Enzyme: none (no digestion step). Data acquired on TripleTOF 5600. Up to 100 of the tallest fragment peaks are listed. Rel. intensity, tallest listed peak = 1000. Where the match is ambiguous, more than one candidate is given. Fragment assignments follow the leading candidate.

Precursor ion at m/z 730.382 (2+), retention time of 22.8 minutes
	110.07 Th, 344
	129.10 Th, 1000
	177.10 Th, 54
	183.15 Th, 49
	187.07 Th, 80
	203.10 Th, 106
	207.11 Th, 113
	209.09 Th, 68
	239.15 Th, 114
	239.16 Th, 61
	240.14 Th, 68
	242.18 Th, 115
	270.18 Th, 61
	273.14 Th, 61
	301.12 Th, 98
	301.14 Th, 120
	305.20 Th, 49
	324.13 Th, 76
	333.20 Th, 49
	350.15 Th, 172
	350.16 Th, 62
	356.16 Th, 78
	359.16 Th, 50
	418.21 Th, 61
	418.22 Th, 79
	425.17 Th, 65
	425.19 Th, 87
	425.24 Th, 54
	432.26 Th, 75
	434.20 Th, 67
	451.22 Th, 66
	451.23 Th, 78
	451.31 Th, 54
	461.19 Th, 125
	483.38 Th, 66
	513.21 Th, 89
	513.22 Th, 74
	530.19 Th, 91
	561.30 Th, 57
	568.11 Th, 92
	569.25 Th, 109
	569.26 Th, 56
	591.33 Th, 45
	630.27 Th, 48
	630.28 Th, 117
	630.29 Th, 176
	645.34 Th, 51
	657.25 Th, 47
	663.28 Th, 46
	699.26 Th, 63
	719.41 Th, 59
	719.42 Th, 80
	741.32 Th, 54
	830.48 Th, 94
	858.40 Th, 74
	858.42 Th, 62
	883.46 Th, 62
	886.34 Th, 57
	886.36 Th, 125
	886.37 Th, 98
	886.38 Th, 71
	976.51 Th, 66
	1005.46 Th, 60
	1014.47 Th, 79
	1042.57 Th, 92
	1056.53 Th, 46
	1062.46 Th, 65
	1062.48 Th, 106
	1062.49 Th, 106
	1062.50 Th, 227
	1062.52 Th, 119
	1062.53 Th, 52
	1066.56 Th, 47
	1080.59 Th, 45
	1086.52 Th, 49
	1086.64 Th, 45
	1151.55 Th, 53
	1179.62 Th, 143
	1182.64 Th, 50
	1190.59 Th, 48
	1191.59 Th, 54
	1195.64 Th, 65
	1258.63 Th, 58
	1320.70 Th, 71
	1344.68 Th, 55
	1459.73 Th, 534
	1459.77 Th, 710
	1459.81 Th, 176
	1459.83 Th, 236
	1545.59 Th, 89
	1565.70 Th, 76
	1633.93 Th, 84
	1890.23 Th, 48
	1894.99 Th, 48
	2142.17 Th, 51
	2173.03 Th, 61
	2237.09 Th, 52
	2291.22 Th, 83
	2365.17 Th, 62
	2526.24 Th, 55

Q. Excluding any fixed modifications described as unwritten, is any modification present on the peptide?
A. Negative.

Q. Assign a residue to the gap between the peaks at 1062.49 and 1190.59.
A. A residue mass of 128.09, that of lysine (K), matches the observed gap of 128.10.

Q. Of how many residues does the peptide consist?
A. 13 amino acid residues.

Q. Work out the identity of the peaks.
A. 110.07 immonium H, 129.10 a2, 242.18 a3, 270.18 b3, 333.20 internal KGF, 350.15 internal PDH, 418.21 y3, 432.26 internal KGFV, 513.21 internal PDHY, 630.29 y5, 741.32 y6-H2O, 830.48 b8, 858.40 y7, 1005.46 y8, 1042.57 b10, 1062.49 y9, 1179.62 b11, 1190.59 y10, 1191.59 y10 isotope, 1459.77 prec

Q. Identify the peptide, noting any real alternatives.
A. GVIKGFVEPDHYV - confident

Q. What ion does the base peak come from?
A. mz=129.10; ion=a2; description=the first 2 residues (GV), charge 1+, minus CO

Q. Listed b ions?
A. b3, b8, b10 and b11.

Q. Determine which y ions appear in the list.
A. y3, y5, y7, y8, y9 and y10.

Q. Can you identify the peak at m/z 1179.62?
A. At m/z 1179.62: b11, corresponding to the first 11 residues (GVIKGFVEPDH), charge 1+.